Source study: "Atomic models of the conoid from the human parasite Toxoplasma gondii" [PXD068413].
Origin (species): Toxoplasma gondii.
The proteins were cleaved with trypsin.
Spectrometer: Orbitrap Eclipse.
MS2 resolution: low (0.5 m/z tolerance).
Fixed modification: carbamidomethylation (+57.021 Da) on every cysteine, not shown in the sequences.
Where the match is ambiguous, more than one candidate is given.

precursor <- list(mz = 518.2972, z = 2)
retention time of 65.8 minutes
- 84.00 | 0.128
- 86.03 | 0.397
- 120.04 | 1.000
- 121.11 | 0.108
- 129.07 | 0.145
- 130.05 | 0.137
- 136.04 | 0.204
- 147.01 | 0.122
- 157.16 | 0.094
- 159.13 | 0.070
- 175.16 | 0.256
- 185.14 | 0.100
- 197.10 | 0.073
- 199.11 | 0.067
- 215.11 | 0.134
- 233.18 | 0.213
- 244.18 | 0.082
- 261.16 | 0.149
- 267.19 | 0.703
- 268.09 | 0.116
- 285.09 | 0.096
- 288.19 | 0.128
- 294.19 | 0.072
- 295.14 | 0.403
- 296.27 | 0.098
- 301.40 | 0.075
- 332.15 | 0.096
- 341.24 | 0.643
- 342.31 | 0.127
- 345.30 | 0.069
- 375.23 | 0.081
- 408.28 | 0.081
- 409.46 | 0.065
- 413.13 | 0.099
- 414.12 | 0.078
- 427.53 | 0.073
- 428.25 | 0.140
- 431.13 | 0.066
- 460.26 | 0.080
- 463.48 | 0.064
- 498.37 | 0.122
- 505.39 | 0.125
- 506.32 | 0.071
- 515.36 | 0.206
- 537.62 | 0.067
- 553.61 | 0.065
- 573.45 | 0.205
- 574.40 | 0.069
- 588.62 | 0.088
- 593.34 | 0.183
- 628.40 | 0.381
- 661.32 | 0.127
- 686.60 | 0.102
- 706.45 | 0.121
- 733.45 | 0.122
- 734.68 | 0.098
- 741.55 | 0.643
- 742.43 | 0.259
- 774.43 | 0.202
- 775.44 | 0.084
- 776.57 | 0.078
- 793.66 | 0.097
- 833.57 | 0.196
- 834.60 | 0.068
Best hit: FFLISSPPK, probability 99%
PTMs: none | Mass error: -0.2 ppm | Intensity explained: 42% | Source protein: Cyclic nucleotide-binding domain-containing protein (TGME49_295850, A0A125YQM1) | Protein positions: 188-196 | Order not fixed by the main ion series: none
What each peak is:
m/z 86.03: L/I immonium
m/z 129.07: y1-H2O
m/z 147.01: y1
m/z 244.18: y2
m/z 267.19: a2
m/z 295.14: b2
m/z 341.24: y3
m/z 408.28: b3
m/z 428.25: y4
m/z 515.36: y5
m/z 628.40: y6
m/z 741.55: y7
m/z 742.43: y7 13C
m/z 774.43: b7-H2O
m/z 775.44: b7-H2O 13C